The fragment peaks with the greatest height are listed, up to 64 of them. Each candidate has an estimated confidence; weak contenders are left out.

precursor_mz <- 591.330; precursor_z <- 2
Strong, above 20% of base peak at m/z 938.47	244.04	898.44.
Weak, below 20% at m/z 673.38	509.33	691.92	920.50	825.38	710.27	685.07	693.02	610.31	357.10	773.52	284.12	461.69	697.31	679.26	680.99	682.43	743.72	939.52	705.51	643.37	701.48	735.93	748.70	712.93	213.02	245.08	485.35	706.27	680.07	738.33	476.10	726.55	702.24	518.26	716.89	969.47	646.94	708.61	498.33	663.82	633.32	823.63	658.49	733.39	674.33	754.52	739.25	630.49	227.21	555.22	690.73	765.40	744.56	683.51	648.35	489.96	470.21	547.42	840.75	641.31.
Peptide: VIAPGATSGALPQ
Match probability: 0.99
Next best: none
PTMs: none
Elemental formula: C52H88N14O17
Explained intensity: 62%
Cleavages seen: 7 of 12
Organism: Schizosaccharomyces pombe
Fragment annotation: 213.02 [b2+], 244.04 [y2+], 284.12 [b3+], 357.10 [y3+], 485.35 [y5+], 509.33 [b6+], 555.22 [y6-NH3+], 610.31 [b7+], 673.38 [y7+], 674.33 [y7+ 13C], 679.26 [b8-H2O+], 697.31 [b8+], 825.38 [b10+], 898.44 [y10+], 920.50 [b11-H2O+], 938.47 [b11+], 939.52 [b11+ 13C], 969.47 [y11+]

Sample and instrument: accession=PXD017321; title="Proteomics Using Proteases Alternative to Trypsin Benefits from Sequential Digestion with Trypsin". The sample was taken from Schizosaccharomyces pombe OY26. Recorded for this sample: strain: oy26; material: whole cell lysate; extract: in-gel digest with GluC. Cleaved with Glu-C. The spectra come from LTQ Orbitrap Elite, and fragmentation was by CID. Fragments were measured at unit resolution, so match them within 0.5 m/z.